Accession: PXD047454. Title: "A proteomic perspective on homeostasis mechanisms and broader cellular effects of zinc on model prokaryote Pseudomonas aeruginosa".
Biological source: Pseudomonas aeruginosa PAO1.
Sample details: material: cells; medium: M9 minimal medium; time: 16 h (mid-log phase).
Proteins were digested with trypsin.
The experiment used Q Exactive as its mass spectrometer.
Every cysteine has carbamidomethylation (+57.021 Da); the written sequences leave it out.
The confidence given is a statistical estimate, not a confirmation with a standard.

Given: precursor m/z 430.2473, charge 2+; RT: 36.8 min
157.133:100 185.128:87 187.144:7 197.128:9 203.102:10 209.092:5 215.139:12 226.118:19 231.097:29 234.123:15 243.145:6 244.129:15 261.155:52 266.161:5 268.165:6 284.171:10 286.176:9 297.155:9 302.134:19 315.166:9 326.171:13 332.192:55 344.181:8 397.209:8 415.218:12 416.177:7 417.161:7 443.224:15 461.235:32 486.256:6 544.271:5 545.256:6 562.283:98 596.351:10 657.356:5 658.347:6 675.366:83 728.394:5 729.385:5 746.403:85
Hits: {"IAITEANK": "confident"}
Mods: none
Precursor error: -1.2 ppm
Matched intensity: 88%
Species: Pseudomonas aeruginosa
Neutral mass: 858.480 Da
Order not fixed by the main ion series: N7-K8
Matched peaks:
157.133 100 a(2)
185.128 87 b(2)
187.144 7 IT-CO internal
197.128 9 IT-H2O internal
203.102 10 TE-CO internal
209.092 5 ?
215.139 12 IT internal
226.118 19 ?
231.097 29 TE internal
234.123 15 ?
243.145 6 y(2)-H2O
244.129 15 y(2)-NH3
261.155 52 y(2)
266.161 5 ?
268.165 6 AIT-H2O internal
284.171 10 ?
286.176 9 AIT internal
297.155 9 ?
302.134 19 TEA internal
315.166 9 y(3)-NH3
326.171 13 ITE-H2O internal
332.192 55 y(3)
344.181 8 ITE internal
397.209 8 ?
415.218 12 AITE internal
416.177 7 TEAN internal
417.161 7 ?
443.224 15 y(4)-H2O
461.235 32 y(4)
486.256 6 ?
544.271 5 y(5)-H2O
545.256 6 y(5)-NH3
562.283 98 y(5)
596.351 10 ?
657.356 5 y(6)-H2O
658.347 6 ?
675.366 83 y(6)
728.394 5 y(7)-H2O
729.385 5 ?
746.403 85 y(7)